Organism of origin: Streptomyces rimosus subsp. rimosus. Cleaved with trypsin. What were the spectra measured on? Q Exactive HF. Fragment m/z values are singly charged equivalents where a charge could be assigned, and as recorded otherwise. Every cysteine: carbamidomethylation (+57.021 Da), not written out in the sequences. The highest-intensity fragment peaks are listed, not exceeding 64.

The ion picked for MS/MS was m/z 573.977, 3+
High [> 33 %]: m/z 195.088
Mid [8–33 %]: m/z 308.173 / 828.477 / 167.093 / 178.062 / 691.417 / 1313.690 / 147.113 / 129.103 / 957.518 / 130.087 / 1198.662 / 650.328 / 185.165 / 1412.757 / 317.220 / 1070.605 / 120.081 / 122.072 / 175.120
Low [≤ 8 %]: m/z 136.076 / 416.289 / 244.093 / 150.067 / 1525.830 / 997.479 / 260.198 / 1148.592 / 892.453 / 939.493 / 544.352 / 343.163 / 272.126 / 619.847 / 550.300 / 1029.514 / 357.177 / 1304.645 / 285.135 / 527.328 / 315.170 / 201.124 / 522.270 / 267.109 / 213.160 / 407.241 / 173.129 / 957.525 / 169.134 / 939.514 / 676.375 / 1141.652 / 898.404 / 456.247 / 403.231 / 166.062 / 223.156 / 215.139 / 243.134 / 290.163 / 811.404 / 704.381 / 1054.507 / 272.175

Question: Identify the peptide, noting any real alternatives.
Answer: GHIVDGAIEHFQVGLK [0.99]

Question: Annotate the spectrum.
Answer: immonium F (120.081), y1-H2O (129.103), y1-NH3 (130.087), y1 (147.113), a2 (167.093), internal-IV-CO (185.165), b2 (195.088), internal-IV (213.160), internal-IE-CO (215.139), internal-IE (243.134), internal-DGA (244.093), y2 (260.198), internal-EH (267.109), internal-VDG (272.126), internal-HF (285.135), b3-H2O (290.163), b3 (308.173), y3 (317.220), internal-VDGA (343.163), internal-DGAI (357.177), b4 (407.241), y4 (416.289), b5 (522.270), y5 (544.352), b7 (650.328), y6 (691.417), y7 (828.477), b9 (892.453), y8-H2O (939.514), y8 (957.518), b10 (1029.514), y9 (1070.605), y11 (1198.662), b12 (1304.645), y12 (1313.690), y13 (1412.757), y14 (1525.830)

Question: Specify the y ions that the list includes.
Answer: y1, y2, y3, y4, y5, y6, y7, y8, y9, y11, y12, y13 and y14.

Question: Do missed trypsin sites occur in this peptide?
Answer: No missed sites.

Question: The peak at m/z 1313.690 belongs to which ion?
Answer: mz=1313.690; ion=y12; description=the last 12 residues (DGAIEHFQVGLK), charge 1+